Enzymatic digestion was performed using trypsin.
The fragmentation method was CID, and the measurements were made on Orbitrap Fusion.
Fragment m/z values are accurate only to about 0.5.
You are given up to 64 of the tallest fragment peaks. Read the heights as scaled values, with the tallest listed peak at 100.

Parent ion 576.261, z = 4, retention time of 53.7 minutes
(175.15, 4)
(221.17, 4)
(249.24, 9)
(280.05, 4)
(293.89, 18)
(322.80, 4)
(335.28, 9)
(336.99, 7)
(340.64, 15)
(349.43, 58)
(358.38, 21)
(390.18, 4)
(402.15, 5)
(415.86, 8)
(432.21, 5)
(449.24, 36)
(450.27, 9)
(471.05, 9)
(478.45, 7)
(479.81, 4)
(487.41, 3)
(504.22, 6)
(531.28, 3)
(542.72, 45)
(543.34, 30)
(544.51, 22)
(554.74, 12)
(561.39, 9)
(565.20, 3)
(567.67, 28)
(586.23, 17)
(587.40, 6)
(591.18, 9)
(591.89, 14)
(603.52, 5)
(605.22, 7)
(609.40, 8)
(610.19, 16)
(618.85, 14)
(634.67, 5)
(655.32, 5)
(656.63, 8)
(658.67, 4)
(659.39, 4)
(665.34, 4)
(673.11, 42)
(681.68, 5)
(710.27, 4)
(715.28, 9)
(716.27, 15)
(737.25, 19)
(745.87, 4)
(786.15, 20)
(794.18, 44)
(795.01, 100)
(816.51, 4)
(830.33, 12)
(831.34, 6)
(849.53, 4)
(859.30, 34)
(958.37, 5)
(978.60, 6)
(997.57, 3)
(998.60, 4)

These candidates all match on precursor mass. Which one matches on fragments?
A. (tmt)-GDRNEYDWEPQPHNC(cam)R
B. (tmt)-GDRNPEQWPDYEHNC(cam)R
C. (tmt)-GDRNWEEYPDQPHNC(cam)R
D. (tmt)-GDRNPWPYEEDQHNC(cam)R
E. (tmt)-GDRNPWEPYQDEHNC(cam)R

E
Ion matches (b and y): 16 for A, 19 for B, 17 for C, 21 for D and 28 for E.

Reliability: firm, 99%
Ions assigned: 175.15 (y1); 293.89 (y4 2+); 335.28 (y2); 358.38 (y5 2+); 402.15 (b2); 415.86 (y6 2+); 432.21 (y3-NH3); 449.24 (y3); 450.27 (y3 isotope); 478.45 (b6 2+); 479.81 (y7 2+); 542.72 (b7 2+); 561.39 (y8 2+); 586.23 (y4); 587.40 (y4 isotope); 591.18 (b8 2+); 610.19 (y9 2+); 618.85 (b13 3+); 655.32 (b4-NH3); 673.11 (b9 2+); 715.28 (y5); 737.25 (b10 2+); 794.18 (b11 2+); 830.33 (y6); 831.34 (y6 isotope); 859.30 (b12 2+); 958.37 (y7)